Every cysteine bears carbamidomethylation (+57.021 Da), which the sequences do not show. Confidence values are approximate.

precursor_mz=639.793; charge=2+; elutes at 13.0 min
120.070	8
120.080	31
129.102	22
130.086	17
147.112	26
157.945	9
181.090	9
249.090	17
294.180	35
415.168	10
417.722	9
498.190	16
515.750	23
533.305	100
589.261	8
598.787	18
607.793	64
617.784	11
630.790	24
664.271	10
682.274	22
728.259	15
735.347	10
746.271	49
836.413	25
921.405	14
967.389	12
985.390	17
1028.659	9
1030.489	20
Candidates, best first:
- TM[Oxidation]GHTSDPAAFK - confident, 99%
Modifications: oxidation on M2
Formula: C54H83N15O19S
Backbone bonds with an ion: 6 of 11
Protein match: Probable protein disulfide-isomerase A4 (C14B9.2, P34329)
Location: 305-316
Species: Caenorhabditis elegans
What each peak is: 120.080 (Imm-F), 129.102 (y1-H2O+), 130.086 (y1-NH3+), 147.112 (y1+), 249.090 (b2+), 294.180 (y2+), 515.750 (y10++), 533.305 (y5+), 589.261 (y11++), 607.793 (precursor-CH4SO++), 630.790 (precursor-H2O++), 682.274 (b7-CH4SO+), 728.259 (b7-H2O+), 746.271 (b7+), 836.413 (y8+), 921.405 (b10-CH4SO+), 967.389 (b10-H2O+), 985.390 (b10+), 1030.489 (y10+)

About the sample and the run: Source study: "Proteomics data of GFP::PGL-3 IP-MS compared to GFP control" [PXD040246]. Biological source: Caenorhabditis elegans. Sample conditions: material: embryos; treatment: heat stress (26 °C); extract: GFP-Trap immunoprecipitation. The proteins were cleaved with trypsin. MS/MS on Orbitrap Exploris 480, fragmentation by HCD.